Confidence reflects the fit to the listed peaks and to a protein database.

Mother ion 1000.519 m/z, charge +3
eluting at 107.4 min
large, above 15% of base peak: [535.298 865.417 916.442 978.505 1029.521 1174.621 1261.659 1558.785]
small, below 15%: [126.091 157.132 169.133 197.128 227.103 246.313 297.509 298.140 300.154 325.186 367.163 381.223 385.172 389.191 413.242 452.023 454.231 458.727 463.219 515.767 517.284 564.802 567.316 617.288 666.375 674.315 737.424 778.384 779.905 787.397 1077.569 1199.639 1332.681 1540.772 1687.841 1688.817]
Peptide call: [Acetyl]-KEYPNIEIVAIEPEASPVLSGGEPGPHK
Confidence in the match: likely, 70%
Competing matches: K[Acetyl]EYPNIEIVAIEPEASPVLSGGEPGPHK (unlikely, 15%)
Same sequence; the site is what is uncertain.
Protein's organism: Staphylococcus aureus
Labelled peaks, assuming the first:
y3 381.22
y5 535.30
y8 778.38
y9 865.42
y10 978.51
y11 1077.57
y12 1174.62
y13 1261.66
y14 1332.68
y16 1558.79
y16^2+ 779.91
y17 1687.84
b2 300.15
b3 463.22
b5 674.32
b6 787.40
b7 916.44
b7^2+ 458.73
b8 1029.52
b9^2+ 564.80
b10 1199.64
y16-H2O 1540.77
int. PV-CO 169.13
int. PV 197.13
int. EP 227.10
int. PEA 298.14
int. PNI 325.19
int. PEAS 385.17
int. PGPH 389.19
int. EIVA 413.24
int. PNIE 454.23
int. PNIEI 567.32

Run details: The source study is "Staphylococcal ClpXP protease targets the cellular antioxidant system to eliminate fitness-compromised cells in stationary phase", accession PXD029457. Organism(s): Staphylococcus aureus. The peptides come from proteins digested with trypsin. For these measurements the instrument was Orbitrap Fusion Lumos.